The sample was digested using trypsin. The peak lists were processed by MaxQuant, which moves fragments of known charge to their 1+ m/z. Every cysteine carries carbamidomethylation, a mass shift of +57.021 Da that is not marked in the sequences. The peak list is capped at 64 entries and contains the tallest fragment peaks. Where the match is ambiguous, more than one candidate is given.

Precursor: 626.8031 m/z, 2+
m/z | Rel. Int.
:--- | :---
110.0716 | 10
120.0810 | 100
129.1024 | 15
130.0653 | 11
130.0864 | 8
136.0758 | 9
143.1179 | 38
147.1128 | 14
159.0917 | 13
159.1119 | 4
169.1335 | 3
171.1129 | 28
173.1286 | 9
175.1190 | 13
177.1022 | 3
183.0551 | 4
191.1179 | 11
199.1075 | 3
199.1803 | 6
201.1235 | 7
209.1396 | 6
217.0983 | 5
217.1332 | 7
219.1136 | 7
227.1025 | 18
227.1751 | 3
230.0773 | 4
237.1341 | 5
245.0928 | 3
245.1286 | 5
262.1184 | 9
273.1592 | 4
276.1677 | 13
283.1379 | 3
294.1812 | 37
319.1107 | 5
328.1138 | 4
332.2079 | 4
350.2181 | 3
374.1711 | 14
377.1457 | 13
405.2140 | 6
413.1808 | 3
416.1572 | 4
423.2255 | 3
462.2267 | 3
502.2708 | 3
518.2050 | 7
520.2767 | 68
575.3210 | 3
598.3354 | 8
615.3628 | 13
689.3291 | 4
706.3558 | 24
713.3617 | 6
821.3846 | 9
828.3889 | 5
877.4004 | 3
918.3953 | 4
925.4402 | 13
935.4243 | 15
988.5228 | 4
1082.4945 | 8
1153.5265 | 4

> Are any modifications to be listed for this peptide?
Negative.

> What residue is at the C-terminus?
Lysine, symbol K.

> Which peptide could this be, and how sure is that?
VAFNDWPEFK (prob. 0.99)

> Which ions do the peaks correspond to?
m/z 120.0810: Imm-F
m/z 129.1024: y1-H2O
m/z 130.0864: y1-NH3
m/z 143.1179: a2
m/z 147.1128: y1
m/z 159.0917: Imm-W
m/z 171.1129: b2
m/z 191.1179: int(AF-CO)
m/z 199.1075: int(PE-CO)
m/z 219.1136: int(AF)
m/z 227.1025: int(PE)
m/z 230.0773: int(ND)
m/z 262.1184: int(FN)
m/z 294.1812: y2
m/z 374.1711: int(PEF)
m/z 377.1457: int(FND)
m/z 405.2140: y3-H2O
m/z 413.1808: int(WPE)
m/z 416.1572: int(NDW)
m/z 423.2255: y3
m/z 502.2708: y4-H2O
m/z 520.2767: y4
m/z 689.3291: y5-NH3
m/z 706.3558: y5
m/z 821.3846: y6
m/z 918.3953: y7-NH3
m/z 935.4243: y7
m/z 1082.4945: y8
m/z 1153.5265: y9

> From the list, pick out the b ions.
b2.

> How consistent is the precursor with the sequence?
theoretical_mz=626.8035; error=-0.6 ppm.

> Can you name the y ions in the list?
y1, y2, y3, y4, y5, y6, y7, y8 and y9.

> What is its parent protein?
glutathione transferase (LOC118271777, A0A9R0EU97, Spodoptera frugiperda), residues 41 to 50 (not unique: other genes encoding it, 1).